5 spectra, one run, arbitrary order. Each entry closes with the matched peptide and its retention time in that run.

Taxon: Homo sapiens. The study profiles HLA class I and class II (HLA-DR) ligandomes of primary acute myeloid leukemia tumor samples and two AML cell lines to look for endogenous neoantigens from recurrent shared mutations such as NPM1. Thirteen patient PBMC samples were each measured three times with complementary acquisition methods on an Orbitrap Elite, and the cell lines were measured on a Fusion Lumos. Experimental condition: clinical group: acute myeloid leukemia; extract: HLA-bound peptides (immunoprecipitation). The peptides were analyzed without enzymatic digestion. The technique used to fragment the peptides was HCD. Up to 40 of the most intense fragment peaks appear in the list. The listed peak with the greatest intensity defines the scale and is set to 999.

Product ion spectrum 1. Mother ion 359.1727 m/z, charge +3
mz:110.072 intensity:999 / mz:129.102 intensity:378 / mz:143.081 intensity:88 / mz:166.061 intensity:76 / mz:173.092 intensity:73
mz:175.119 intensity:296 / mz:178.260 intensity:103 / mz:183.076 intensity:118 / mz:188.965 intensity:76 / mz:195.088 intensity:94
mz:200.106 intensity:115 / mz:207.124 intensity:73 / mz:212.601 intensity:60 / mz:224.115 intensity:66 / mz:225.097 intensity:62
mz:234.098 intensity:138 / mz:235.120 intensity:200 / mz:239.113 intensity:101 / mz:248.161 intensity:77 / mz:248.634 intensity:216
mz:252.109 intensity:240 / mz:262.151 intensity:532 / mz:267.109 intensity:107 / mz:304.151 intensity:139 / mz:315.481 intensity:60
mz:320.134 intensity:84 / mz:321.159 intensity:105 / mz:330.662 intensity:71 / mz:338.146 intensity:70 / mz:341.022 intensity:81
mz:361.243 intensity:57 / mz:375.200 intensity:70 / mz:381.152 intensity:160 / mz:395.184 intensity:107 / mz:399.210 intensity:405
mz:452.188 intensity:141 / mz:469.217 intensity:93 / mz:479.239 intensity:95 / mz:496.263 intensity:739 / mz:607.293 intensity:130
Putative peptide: GGHEAQPHSR, probability 0.99
Assigned peaks:
mz,ion
175.12,y1
262.15,y2
399.21,y3
200.11,y3^2
496.26,y4
248.63,y4^2
321.16,y8^3
252.11,b3
381.15,b4
452.19,b5
479.24,y4-NH3
607.29,y5-NH3
304.15,y5-NH3^2
234.10,b3-H2O
224.12,a3
195.09,internal-GH
207.12,internal-PH-CO
225.10,internal-HS
235.12,internal-PH
239.11,internal-HE-CO
267.11,internal-HE
320.13,internal-HEA-H2O
338.15,internal-HEA
110.07,H immonium
RT: 18.1 min

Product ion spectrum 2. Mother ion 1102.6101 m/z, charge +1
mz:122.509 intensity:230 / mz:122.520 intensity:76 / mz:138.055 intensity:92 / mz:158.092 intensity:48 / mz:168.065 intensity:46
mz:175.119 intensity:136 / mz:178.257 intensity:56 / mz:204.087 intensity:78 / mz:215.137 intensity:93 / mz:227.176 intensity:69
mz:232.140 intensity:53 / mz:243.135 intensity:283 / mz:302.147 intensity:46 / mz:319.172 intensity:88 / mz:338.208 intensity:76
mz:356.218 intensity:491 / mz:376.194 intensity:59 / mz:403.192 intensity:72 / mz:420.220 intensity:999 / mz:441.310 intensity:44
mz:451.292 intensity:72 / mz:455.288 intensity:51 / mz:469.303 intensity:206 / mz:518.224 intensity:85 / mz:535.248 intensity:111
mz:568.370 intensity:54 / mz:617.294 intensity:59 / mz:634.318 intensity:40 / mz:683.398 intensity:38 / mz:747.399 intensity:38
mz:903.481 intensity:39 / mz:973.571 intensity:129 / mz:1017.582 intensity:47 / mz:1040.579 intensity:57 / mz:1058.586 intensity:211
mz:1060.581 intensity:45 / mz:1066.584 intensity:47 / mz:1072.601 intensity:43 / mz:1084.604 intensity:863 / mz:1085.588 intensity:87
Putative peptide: EIIIVDTSGR, probability 0.99
Assigned peaks:
mz,ion
175.12,y1
232.14,y2
319.17,y3
420.22,y4
535.25,y5
634.32,y6
747.40,y7
973.57,y9
243.14,b2
356.22,b3
469.30,b4
568.37,b5
683.40,b6
518.22,y5-NH3
617.29,y6-NH3
215.14,a2
441.31,a4
1084.60,precursor-H2O
1085.59,precursor-NH3
227.18,internal-II
RT: 58.2 min

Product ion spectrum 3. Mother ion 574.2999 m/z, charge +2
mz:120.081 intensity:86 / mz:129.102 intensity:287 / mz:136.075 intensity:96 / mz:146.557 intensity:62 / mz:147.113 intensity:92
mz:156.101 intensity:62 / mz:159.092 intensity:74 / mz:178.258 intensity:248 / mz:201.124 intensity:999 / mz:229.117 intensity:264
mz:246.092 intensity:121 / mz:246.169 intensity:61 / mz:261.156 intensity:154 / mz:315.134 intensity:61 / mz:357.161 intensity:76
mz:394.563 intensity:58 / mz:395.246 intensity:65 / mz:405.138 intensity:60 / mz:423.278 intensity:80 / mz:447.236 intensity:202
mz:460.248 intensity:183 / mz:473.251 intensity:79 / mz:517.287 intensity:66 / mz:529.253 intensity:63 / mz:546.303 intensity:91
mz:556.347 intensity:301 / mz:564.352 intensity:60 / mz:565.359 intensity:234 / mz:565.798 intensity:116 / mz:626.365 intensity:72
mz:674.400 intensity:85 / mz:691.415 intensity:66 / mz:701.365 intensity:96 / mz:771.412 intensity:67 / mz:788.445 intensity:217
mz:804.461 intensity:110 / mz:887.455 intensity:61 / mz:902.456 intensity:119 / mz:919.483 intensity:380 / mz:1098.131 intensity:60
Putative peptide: DIMNKVWNK, probability 0.99
Assigned peaks:
mz,ion
147.11,y1
261.16,y2
447.24,y3
546.30,y4
674.40,y5
788.45,y6
919.48,y7
460.25,y7^2
229.12,b2
701.37,b6
887.46,b7
129.10,y1-H2O
771.41,y6-NH3
902.46,y7-NH3
201.12,a2
246.09,internal-MN
473.25,internal-MNKV
159.09,W immonium
RT: 58.0 min

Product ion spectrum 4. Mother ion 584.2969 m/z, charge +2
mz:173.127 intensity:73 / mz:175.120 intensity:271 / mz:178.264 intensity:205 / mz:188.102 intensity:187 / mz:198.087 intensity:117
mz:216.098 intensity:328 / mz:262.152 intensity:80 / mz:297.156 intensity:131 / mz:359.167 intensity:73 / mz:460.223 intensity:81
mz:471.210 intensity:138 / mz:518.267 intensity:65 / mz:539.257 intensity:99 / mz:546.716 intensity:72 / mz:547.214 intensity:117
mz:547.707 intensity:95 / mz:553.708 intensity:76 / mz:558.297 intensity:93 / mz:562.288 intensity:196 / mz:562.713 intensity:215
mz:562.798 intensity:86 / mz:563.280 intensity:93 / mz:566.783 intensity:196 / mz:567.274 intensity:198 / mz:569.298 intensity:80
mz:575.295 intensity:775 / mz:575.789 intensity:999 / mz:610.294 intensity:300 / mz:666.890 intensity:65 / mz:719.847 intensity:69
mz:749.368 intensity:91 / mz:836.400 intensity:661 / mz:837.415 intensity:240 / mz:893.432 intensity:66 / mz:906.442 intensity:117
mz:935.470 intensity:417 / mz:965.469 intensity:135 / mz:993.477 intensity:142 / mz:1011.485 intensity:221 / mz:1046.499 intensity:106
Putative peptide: NTVSRAYNSR, probability 0.99
Assigned peaks:
mz,ion
175.12,y1
262.15,y2
539.26,y4
610.29,y5
216.10,b2
558.30,b5
906.44,b8
993.48,b9
359.17,y3-NH3
749.37,y6-NH3
836.40,y7-NH3
935.47,y8-NH3
518.27,y9-H2O^2
198.09,b2-H2O
297.16,b3-H2O
188.10,a2
575.30,precursor-H2O^2
575.79,precursor-NH3^2
RT: 20.3 min

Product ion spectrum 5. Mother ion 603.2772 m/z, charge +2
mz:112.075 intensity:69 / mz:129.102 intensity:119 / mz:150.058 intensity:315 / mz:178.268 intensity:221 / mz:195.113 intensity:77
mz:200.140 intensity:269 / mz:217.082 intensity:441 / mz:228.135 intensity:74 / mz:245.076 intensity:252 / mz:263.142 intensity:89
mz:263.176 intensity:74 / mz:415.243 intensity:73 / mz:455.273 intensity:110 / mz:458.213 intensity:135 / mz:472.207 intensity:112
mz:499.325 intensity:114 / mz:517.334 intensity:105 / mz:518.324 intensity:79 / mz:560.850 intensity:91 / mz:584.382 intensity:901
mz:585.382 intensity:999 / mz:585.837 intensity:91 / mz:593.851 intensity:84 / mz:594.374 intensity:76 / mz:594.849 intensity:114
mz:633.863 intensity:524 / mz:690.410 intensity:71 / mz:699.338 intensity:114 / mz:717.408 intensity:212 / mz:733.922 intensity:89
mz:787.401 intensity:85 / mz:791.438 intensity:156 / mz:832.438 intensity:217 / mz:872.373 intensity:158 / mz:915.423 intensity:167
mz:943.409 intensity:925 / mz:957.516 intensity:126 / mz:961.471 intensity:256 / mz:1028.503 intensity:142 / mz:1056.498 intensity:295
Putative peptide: DEEDIRNAIM, probability 0.99
Assigned peaks:
mz,ion
150.06,y1
263.14,y2
717.41,y6
832.44,y7
961.47,y8
245.08,b2
872.37,b7
943.41,b8
472.21,b8^2
1056.50,b9
217.08,a2
1028.50,a9
455.27,internal-IRNA
RT: 66.3 min